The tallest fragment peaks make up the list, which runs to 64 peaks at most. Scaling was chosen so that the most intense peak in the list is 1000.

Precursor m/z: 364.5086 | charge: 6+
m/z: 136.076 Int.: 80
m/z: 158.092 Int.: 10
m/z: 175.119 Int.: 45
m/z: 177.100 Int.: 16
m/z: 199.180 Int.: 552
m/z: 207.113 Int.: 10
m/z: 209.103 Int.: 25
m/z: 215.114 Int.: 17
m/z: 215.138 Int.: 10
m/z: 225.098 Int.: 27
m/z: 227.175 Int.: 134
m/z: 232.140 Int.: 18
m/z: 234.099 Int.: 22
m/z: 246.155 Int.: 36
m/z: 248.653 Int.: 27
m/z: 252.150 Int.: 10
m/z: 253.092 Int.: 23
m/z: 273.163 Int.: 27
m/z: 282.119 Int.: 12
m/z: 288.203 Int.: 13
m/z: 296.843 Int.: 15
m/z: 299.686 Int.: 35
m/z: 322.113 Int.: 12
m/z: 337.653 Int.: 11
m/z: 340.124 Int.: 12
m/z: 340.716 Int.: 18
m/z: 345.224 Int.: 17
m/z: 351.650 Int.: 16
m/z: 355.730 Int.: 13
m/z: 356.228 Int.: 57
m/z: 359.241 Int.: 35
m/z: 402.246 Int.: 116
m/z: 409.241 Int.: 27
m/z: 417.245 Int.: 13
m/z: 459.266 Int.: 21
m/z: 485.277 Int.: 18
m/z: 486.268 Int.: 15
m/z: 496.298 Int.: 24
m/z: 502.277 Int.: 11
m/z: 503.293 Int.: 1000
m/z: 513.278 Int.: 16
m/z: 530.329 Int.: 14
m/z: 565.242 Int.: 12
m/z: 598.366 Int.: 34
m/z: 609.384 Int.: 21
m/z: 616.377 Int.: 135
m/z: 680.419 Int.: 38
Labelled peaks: y(1) 175.119 | y(2) 246.155 | y(3) 359.241 | y(4) 496.298 | y(4)²⁺ 248.653 | y(5) 609.384 | y(6) 680.419 | y(6)²⁺ 340.716 | y(7)²⁺ 409.241 | y(7)³⁺ 273.163 | y(8)³⁺ 296.843 | y(9)²⁺ 502.277 | b(2) 225.098 | b(3) 282.119 | b(6) 565.242 | b(7)²⁺ 351.650 | y(1)-NH3 158.092 | imm Y 136.076
Assignment: HSGVSD[Dehydrated]HYAENDAHALHLAR (0.45); or HSGVS[Dehydrated]DHYAENDAHALHLAR (0.35)
Too few site-determining ions to place the modification firmly.
Protein: Propionyl CoA carboxylase beta subunit (lpg1827, Q5ZUH1)
Organism: Legionella pneumophila

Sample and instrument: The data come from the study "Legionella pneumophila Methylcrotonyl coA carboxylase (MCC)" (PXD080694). The study covers Legionella pneumophila subsp. pneumophila and Legionella pneumophila subsp. pneumophila str. Philadelphia 1. StrepXT affinity purification, SDS-PAGE, gel band excision, digestion, LC-MS/MS on Orbitrap Exploris 240. Conditions of this sample: strain: Philadelphia 1 (ATCC 33152); extract: StrepXT affinity purification, SDS-PAGE gel band. The enzyme used for digestion was trypsin. These spectra were measured on Orbitrap Exploris 240.